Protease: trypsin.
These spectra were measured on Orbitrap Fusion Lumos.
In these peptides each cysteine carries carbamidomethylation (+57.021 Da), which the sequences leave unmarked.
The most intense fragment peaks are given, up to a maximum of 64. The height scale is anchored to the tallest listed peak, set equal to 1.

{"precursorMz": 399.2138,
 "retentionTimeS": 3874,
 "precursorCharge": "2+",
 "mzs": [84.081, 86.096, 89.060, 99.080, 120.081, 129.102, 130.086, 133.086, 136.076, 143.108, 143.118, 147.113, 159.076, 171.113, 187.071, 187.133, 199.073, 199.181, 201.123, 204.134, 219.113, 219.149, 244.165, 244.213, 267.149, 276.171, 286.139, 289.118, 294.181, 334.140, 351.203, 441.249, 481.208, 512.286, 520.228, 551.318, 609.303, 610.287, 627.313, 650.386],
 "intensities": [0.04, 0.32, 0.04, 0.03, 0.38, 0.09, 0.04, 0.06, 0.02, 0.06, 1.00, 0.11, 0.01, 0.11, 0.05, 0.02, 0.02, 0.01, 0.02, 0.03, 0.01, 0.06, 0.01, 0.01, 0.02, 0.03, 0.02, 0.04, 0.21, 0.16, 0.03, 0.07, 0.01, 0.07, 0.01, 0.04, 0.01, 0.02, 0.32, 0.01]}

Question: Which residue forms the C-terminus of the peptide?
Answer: Lysine, symbol K.

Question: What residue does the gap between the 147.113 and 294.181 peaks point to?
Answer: The distance between the peaks is 147.068, which fits the residue mass of phenylalanine (F), 147.068.

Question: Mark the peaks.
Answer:
147.11 → y1
294.18 → y2
441.25 → y3
512.29 → y4
627.31 → y5
171.11 → b2
286.14 → b3
129.10 → y1-H2O
130.09 → y1-NH3
276.17 → y2-H2O
609.30 → y5-H2O
610.29 → y5-NH3
143.12 → a2
159.08 → internal DA-CO
187.07 → internal DA
219.11 → internal AF
334.14 → internal DAF
481.21 → internal DAFF
84.08 → K-NH3 immonium
86.10 → L/I immonium
120.08 → F immonium

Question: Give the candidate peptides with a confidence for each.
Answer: GIDAFFK 99%

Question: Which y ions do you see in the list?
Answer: y1, y2, y3, y4 and y5.